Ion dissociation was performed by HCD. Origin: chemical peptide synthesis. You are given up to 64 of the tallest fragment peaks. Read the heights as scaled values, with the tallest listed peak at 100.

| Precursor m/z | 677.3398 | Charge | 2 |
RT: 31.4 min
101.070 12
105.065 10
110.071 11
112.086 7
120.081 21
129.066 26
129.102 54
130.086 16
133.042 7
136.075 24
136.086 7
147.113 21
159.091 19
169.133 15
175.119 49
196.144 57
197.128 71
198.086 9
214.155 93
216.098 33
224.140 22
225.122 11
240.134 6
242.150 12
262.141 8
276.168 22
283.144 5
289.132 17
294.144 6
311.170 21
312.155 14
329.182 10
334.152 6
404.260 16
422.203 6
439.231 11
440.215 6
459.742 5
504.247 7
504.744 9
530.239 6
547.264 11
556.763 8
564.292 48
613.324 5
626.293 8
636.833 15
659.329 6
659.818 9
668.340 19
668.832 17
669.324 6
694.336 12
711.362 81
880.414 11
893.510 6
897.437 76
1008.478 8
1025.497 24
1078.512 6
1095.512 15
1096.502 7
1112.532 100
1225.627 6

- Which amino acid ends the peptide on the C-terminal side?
  Arginine (R).

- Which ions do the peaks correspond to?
  1112.532 is y8; 214.155 is a2; 711.362 is y5; 897.437 is y6; 175.119 is y1; 564.292 is y4; 216.098 is int SQ; 1025.497 is y7; 224.140 is b2-18; 276.168 is y2; 311.170 is b3-18; 120.081 is immonium F; 668.340 is p-18^2; 159.091 is immonium W; 668.832 is p-17^2; 289.132 is int C[Carbamidomethyl]K; 404.260 is y3; 1095.512 is y8-17; 312.155 is b3-17; 101.070 is a1; 242.150 is b2; 694.336 is y5-17; 880.414 is y6-17; 225.122 is b2-17; 547.264 is y4-17; 439.231 is b4-18; 329.182 is b3; 198.086 is int SQ-18; 504.744 is y7-17^2; 1008.478 is y7-17; 556.763 is y8^2; 626.293 is b5-17; 133.042 is immonium C(cam); 112.086 is immonium R-17; 504.247 is y7-18^2; 440.215 is b4-17; 1225.627 is y9; 334.152 is int WF; 1078.512 is b8

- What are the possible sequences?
  #1 QISQWFC[Carbamidomethyl]KTR	secure

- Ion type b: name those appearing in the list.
  b2, b3 and b8.

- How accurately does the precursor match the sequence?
  Using the theoretical m/z of 677.3402, one obtains an error of -0.7 ppm.

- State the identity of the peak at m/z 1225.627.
  m/z 1225.627 is y9: the last 9 residues (ISQWFCKTR), charge 1+.

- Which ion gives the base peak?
  That peak, m/z 1112.532, is y8: the last 8 residues (SQWFCKTR), charge 1+.